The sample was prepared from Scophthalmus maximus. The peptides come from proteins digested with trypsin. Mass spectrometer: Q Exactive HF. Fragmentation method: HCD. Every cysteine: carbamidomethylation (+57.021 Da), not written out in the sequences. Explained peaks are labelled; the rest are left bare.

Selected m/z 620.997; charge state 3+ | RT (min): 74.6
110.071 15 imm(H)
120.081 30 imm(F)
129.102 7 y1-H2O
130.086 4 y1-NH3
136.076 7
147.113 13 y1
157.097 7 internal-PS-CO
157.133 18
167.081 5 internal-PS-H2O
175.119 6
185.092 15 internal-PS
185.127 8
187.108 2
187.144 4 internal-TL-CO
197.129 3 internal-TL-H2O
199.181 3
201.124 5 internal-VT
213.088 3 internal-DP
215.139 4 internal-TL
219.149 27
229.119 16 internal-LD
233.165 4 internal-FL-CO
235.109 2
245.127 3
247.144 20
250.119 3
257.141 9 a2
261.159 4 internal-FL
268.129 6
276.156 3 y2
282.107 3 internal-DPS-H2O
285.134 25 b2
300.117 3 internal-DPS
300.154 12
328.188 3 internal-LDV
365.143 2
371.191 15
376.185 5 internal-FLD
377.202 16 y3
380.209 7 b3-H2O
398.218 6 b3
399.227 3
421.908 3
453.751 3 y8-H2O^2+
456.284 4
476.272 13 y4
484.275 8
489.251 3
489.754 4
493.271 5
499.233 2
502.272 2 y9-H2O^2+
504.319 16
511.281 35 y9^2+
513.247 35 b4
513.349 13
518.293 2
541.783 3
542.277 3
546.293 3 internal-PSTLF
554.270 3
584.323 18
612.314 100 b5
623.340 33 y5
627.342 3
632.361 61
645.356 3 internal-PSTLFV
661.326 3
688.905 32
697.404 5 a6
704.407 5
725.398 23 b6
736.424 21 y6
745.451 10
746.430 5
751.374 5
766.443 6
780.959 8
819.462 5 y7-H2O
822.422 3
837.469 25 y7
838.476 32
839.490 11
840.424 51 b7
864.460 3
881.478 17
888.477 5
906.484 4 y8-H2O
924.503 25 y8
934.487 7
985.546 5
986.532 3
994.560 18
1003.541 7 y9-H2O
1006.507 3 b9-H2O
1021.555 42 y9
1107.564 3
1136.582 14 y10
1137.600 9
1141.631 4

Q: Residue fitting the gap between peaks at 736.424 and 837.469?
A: The gap amounts to 101.045; the matching residue is threonine (T) at residue mass 101.048.

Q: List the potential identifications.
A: HFLDVIDPSTLFVTEK
Assignment confidence: near certain, 99%
Another precursor seems to contribute: VFLDYVPFIK, charge 2, m/z 620.85; its peaks: b2 247.144, y4 504.319, y7 881.478, y8 994.560, y9 1141.631